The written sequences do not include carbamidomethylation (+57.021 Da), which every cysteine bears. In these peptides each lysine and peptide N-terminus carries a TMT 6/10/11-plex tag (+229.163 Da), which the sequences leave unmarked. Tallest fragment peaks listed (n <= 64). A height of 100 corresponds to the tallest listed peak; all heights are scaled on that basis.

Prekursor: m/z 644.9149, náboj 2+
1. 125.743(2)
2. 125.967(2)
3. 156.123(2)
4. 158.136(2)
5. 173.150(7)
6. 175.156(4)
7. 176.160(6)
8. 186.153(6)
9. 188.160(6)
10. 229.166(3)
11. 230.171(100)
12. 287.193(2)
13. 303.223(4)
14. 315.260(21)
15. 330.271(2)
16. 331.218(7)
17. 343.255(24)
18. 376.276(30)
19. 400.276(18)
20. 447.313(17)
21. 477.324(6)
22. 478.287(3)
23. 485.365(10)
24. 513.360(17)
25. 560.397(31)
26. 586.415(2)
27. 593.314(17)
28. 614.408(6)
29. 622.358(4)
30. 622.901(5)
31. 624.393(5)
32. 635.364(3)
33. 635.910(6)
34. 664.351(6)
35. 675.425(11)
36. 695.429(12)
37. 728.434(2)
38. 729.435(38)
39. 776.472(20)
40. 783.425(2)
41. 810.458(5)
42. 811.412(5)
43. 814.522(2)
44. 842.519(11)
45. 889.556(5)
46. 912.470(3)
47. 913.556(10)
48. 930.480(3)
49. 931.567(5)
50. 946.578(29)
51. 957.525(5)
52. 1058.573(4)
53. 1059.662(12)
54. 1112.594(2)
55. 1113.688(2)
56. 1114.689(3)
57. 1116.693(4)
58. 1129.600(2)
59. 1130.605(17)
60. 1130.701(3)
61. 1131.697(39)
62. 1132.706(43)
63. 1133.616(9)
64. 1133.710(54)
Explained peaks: 376.276 (y1) | 447.313 (y2) | 560.397 (y3) | 675.425 (y4) | 776.472 (y5) | 889.556 (y6) | 946.578 (y7) | 343.255 (b1) | 400.276 (b2) | 513.360 (b3) | 614.408 (b4) | 729.435 (b5) | 842.519 (b6) | 913.556 (b7) | 315.260 (a1) | 485.365 (a3) | 586.415 (a4) | 814.522 (a6) | 635.910 (prec-H2O 2+) | 230.171 (intact tag)
Putative peptide: LGLTDLAK - high
Elemental formula: C53[13C]8H107N11[15N]2O16
Theoretical neutral mass: 1287.8168 Da
Mass error: -1.2 ppm
Intensity explained: 54%
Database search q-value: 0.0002
Organism: Synechococcus elongatus
Residues whose order the peaks leave open: none
Probable co-eluting peptide: TFDAFTK/2 at m/z 644.37, with 477.324 (y2) | 478.287 (b2) | 593.314 (b3) | 624.393 (y3) | 664.351 (b4) | 695.429 (y4) | 810.458 (y5) | 811.412 (b5) | 912.470 (b6) | 957.525 (y6)

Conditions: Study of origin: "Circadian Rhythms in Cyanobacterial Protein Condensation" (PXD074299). The sample comes from Synechococcus elongatus PCC 7942 = FACHB-805. Sample details: strain: PCC 7942; time: dusk; extract: insoluble pellet fraction. Protease: trypsin. Setup: Orbitrap Fusion Lumos, HCD.